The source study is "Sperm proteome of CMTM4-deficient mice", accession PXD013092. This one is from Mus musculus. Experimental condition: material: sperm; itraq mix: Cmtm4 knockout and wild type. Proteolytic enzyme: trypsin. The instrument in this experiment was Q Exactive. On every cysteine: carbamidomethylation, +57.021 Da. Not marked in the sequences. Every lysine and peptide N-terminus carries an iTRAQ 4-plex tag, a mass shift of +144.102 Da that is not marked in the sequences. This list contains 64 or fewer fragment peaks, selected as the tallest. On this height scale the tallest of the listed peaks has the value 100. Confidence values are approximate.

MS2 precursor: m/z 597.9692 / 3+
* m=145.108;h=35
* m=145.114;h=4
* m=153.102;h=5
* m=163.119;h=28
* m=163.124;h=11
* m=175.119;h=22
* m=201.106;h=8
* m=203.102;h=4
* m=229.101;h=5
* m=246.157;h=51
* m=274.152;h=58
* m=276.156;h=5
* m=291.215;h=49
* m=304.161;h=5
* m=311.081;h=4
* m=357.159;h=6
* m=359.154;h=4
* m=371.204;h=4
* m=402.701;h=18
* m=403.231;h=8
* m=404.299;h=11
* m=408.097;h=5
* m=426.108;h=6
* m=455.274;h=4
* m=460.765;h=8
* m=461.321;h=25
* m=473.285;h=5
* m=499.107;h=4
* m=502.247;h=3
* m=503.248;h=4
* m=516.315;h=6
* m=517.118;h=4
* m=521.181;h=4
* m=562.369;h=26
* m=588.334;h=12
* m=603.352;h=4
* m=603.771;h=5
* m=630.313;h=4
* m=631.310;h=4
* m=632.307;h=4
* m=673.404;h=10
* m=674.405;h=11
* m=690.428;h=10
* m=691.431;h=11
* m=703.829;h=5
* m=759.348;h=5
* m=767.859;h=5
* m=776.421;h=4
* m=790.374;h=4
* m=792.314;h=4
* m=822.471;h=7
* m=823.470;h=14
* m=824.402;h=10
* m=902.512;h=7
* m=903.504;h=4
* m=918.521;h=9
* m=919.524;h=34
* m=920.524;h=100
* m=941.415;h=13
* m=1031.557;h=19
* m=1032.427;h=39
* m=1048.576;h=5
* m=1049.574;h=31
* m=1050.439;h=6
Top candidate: LQSIGTEN[Deamidated]TEENRR, 0.70; alternatively something else, 0.30
Marked peaks: whole tag 145.108, y1 175.119, y6²⁺ 402.701, b3-H2O 455.274, b3 473.285, y10²⁺ 603.771, y12²⁺ 703.829, y13-NH3²⁺ 759.348, y13²⁺ 767.859